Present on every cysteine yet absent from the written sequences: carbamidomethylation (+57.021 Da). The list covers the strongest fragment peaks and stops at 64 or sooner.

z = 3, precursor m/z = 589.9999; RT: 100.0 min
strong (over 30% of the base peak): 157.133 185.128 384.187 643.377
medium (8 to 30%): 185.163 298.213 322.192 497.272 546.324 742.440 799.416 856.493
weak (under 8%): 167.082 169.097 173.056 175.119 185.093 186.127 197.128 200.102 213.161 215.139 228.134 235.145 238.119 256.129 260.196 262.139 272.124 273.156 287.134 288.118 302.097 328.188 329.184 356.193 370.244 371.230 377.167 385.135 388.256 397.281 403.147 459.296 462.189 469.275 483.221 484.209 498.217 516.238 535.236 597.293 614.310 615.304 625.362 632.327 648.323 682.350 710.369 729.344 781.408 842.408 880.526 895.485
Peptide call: AILVN(+0.98)GETLNVPSAQIK - probable
PTMs: deamidation on N5; Elemental formula: C78H134N20O26; Monoisotopic mass: 1766.9778 Da; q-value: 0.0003; Organism: Cupriavidus metallidurans; Precursor neutral mass: 1766.978 Da; Order not shown by the fragments: A1-I2, N5-T8, I16-K17
Peak identities: [(157.133, "a2"), (167.082, "int(PS-H2O)"), (173.056, "int(N(+0.98)G)"), (185.093, "int(PS)"), (185.128, "b2"), (185.163, "int(LV-CO)"), (197.128, "int(VP)"), (200.102, "int(AQ)"), (213.161, "int(LV)"), (215.139, "int(TL)"), (228.134, "int(LN)"), (238.119, "int(PSA-H2O)"), (256.129, "int(PSA)"), (260.196, "y2"), (272.124, "int(VN(+0.98)G)"), (287.134, "int(SAQ)"), (288.118, "int(GET)"), (298.213, "b3"), (302.097, "int(N(+0.98)GE)"), (322.192, "y6²⁺"), (328.188, "int(LVN(+0.98))"), (329.184, "int(TLN)"), (370.244, "y3-H2O"), (371.230, "y3-NH3"), (384.187, "int(PSAQ)"), (388.256, "y3"), (397.281, "b4"), (403.147, "int(N(+0.98)GET)"), (459.296, "y4"), (497.272, "int(PSAQI)"), (546.324, "y5"), (625.362, "y6-H2O"), (643.377, "y6"), (742.440, "y7"), (781.408, "b8-H2O"), (799.416, "b8"), (856.493, "y8"), (895.485, "b9-NH3")]

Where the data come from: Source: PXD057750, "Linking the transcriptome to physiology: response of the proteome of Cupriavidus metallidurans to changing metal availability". The sample is from Cupriavidus metallidurans CH34. Conditions of this sample: medium: Tris-buffered mineral salt medium with sodium gluconate. Cleaved with trypsin. Spectra from Orbitrap Exploris 480, fragmentation method HCD.